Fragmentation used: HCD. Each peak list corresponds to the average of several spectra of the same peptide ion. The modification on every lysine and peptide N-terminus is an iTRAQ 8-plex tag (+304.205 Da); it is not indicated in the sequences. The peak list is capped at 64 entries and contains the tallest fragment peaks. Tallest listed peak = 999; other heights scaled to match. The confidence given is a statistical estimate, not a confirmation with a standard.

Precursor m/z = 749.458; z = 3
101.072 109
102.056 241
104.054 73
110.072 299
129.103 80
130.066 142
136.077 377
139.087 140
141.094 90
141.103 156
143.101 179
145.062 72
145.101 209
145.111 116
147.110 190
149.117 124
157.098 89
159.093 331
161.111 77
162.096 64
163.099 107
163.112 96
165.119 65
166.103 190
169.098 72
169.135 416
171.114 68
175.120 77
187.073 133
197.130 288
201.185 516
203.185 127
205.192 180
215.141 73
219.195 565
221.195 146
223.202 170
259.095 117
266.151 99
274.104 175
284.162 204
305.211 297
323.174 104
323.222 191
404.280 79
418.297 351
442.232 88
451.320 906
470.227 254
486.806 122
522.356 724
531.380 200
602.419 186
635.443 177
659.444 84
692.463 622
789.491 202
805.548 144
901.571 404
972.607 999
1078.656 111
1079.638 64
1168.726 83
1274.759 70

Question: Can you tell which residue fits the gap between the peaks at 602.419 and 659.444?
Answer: Delta = 57.025; match: glycine (G) (residue mass 57.021).

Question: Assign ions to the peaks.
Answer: 451.320 is y1; 522.356 is y2; 635.443 is y3; 692.463 is y4; 805.548 is y5; 1078.656 is y8; 1274.759 is y10; 418.297 is b1; 531.380 is b2; 602.419 is b3; 659.444 is b4; 901.571 is b6; 972.607 is b7; 1168.726 is b9; 266.151 is internal PVS-H2O; 274.104 is internal SGE; 284.162 is internal PVS; 470.227 is internal PVSGE; 102.056 is imm(E); 305.211 is intact tag

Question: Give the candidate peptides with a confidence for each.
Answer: LLAGELAPVSGEIGLAK (0.99)